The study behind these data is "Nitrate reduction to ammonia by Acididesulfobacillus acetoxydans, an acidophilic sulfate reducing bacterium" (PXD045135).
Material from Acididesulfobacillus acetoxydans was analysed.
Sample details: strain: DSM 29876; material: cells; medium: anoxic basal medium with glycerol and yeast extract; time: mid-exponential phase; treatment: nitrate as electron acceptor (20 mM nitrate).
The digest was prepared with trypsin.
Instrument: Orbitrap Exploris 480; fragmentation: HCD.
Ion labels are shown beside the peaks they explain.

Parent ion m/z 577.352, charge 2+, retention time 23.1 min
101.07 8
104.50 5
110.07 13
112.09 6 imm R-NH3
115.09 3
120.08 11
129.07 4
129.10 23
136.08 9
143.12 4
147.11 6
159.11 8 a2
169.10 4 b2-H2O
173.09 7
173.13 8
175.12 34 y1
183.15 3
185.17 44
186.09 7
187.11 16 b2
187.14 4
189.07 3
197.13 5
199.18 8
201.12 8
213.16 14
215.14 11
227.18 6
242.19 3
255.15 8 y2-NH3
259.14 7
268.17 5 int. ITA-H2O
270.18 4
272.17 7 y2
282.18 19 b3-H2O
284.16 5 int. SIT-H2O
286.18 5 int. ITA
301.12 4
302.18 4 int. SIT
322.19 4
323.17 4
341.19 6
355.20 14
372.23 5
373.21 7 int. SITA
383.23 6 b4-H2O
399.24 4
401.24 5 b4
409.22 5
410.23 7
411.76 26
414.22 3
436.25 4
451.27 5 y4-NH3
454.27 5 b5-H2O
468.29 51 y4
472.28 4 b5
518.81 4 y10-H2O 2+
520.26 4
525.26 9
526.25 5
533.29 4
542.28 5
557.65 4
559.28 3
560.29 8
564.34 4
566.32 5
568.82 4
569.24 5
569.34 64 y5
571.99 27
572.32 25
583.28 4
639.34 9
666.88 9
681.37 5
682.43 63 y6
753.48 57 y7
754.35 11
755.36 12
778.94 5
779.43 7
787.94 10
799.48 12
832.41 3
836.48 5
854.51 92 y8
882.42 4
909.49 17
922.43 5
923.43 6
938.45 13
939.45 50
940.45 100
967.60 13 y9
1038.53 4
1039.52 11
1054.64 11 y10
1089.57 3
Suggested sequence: VSITAITPVPR
Confidence: confident, 99%
Formula: C52H92N14O15
Backbone bonds with an ion: 9 of 10
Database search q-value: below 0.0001
Source protein: Glycosyltransferase RgtA/B/C/D-like domain-containing protein (DEACI_0191, A0A8S0Y1K5)
Residues: 614-624
Observed mass: 1152.689 Da
Order not fixed by the main ion series: P8-V9